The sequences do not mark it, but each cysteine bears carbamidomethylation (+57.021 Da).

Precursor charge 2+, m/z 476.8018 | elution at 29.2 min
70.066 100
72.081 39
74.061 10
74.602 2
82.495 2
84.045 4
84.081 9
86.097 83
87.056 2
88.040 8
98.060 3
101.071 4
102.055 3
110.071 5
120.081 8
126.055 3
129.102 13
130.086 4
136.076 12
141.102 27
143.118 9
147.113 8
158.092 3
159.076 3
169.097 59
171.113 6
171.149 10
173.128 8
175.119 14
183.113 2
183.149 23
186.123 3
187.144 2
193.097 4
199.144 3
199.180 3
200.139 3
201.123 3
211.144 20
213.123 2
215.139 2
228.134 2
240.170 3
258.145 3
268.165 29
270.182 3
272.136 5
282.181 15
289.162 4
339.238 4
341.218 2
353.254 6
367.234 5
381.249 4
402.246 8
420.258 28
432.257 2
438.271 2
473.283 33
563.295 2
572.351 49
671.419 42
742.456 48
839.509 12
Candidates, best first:
#1 LPAVVAINR	99%
PTMs: none
Calculated monoisotopic mass: 951.5866 Da
Error: +2.6 ppm
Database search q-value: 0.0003
Organism: Tepidanaerobacter acetatoxydans
Residues whose order the peaks leave open: none
Identified fragments:
- y1, 175.119
- y2, 289.162
- y3, 402.246
- y4, 473.283
- y5, 572.351
- y6, 671.419
- y7, 742.456
- y8, 839.509
- y8²⁺, 420.258
- b2, 211.144
- b3, 282.181
- b4, 381.249
- y1-NH3, 158.092
- y2-NH3, 272.136
- a2, 183.149
- a4, 353.254
- int PA-CO, 141.102
- int AV-CO, 143.118
- int PA, 169.097
- int AV, 171.113
- int VV-CO, 171.149
- int VV, 199.144
- int IN-CO, 200.139
- int IN, 228.134
- int PAV, 268.165
- int AVV, 270.182
- int AVVA, 341.218
- int PAVV, 367.234
- int PAVVA, 438.271
- imm P, 70.066
- imm V, 72.081
- imm L/I, 86.097
- imm N, 87.056

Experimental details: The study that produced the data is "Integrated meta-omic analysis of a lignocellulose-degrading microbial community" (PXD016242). The sample: organism: SEM1b microbial consortium (Ruminiclostridium thermocellum, Coprothermobacter proteolyticus, Methanothermobacter thermautotrophicus and others); material: cells from culture; medium: spruce cellulose medium; time: 23 h. Peptides were produced with trypsin as the protease. Acquisition: HCD on Q Exactive.